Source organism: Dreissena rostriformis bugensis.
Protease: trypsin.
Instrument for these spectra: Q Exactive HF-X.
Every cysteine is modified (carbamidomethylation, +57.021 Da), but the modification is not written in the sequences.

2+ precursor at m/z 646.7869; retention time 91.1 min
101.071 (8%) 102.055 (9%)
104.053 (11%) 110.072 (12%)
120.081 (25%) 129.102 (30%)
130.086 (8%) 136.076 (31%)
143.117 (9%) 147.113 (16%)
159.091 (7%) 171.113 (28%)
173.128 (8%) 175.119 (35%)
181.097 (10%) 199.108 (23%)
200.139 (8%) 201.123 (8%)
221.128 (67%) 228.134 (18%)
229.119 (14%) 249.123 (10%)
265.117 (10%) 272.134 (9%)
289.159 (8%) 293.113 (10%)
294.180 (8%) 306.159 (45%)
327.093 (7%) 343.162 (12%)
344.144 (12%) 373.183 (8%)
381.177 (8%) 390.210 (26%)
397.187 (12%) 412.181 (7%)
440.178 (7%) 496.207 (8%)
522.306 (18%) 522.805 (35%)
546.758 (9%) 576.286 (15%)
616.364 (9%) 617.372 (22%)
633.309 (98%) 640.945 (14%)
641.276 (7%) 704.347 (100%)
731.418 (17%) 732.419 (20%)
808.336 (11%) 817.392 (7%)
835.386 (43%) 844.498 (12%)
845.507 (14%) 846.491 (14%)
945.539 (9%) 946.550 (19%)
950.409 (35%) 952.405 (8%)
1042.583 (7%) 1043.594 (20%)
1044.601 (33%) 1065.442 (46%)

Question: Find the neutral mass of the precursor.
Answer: Taking the proton mass 1.00728 off the m/z and then multiplying by 2 gives 1291.559 Da.

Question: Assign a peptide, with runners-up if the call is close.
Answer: GGLDDMAGWTNR
Estimated confidence: 0.99
Close rivals: none in contention

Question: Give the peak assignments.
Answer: 175.119 y1; 289.159 y2; 390.210 y3; 576.286 y4; 633.309 y5; 704.347 y6; 835.386 y7; 950.409 y8; 1065.442 y9; 228.134 b3; 343.162 b4; 272.134 y2-NH3; 373.183 y3-NH3; 440.178 b5-H2O; 200.139 a3; 143.117 int(GL-CO); 171.113 int(GL); 201.123 int(LD-CO); 229.119 int(LD); 344.144 int(LDD); 104.053 immonium M; 159.091 immonium W

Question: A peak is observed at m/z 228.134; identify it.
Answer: It is b3 at m/z 228.134: the first 3 residues (GGL), charge 1+.

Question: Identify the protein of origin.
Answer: Phosphatidylinositol-glycan-specific phospholipase D (DPMN_177083, A0A9D4E841, Dreissena polymorpha), residues 268 to 279.

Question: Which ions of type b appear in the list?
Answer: b3 and b4.